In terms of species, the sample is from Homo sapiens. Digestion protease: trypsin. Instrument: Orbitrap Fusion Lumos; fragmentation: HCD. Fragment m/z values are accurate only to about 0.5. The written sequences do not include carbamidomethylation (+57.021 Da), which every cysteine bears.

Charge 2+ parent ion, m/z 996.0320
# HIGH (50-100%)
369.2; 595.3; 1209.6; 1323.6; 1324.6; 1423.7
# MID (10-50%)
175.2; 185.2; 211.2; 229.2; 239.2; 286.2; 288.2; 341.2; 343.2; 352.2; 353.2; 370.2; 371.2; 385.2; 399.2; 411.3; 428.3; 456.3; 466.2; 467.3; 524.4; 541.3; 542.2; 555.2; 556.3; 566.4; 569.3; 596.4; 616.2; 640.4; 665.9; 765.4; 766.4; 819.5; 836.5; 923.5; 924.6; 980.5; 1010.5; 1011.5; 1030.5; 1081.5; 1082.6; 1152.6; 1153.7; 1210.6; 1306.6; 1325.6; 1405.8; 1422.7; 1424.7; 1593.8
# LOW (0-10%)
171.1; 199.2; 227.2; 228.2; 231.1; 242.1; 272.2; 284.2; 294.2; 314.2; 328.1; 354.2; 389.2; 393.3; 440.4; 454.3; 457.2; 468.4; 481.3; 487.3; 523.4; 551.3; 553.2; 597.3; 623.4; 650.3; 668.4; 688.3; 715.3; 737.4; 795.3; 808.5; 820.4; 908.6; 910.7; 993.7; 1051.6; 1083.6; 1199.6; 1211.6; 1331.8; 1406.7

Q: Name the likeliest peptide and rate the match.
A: GLLDGLVNGAASSAGIPEPPR (0.99)

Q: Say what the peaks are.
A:
m/z 171.1: b2+
m/z 175.2: y1+
m/z 272.2: y2+
m/z 284.2: b3+
m/z 352.2: y3-NH3+
m/z 369.2: y3+
m/z 370.2: y3+ 13C
m/z 399.2: b4+
m/z 428.3: a5+
m/z 456.3: b5+
m/z 457.2: b5+ 13C
m/z 481.3: y4-NH3+
m/z 541.3: a6+ or y11++
m/z 551.3: b6-H2O+
m/z 569.3: b6+
m/z 595.3: y5+
m/z 596.4: y5+ 13C
m/z 640.4: a7+
m/z 650.3: b7-H2O+
m/z 668.4: b7+
m/z 765.4: y7+ or b8-NH3+
m/z 819.5: y8-NH3+
m/z 836.5: y8+
m/z 923.5: y9+
m/z 924.6: y9+ 13C
m/z 1010.5: y10+
m/z 1011.5: y10+ 13C
m/z 1051.6: b12-NH3+
m/z 1081.5: y11+
m/z 1082.6: y11+ 13C
m/z 1152.6: y12+
m/z 1153.7: y12+ 13C
m/z 1209.6: y13+
m/z 1210.6: y13+ 13C
m/z 1306.6: y14-NH3+
m/z 1323.6: y14+
m/z 1422.7: y15+

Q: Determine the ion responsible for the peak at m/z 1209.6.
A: The ion y13+ gives the peak at m/z 1209.6; it corresponds to the last 13 residues (GAASSAGIPEPPR), charge 1+.

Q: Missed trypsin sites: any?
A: No, none.

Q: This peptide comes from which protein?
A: Synaptopodin 2-like protein (SYNPO2L, Q9H987), residues 733 to 753.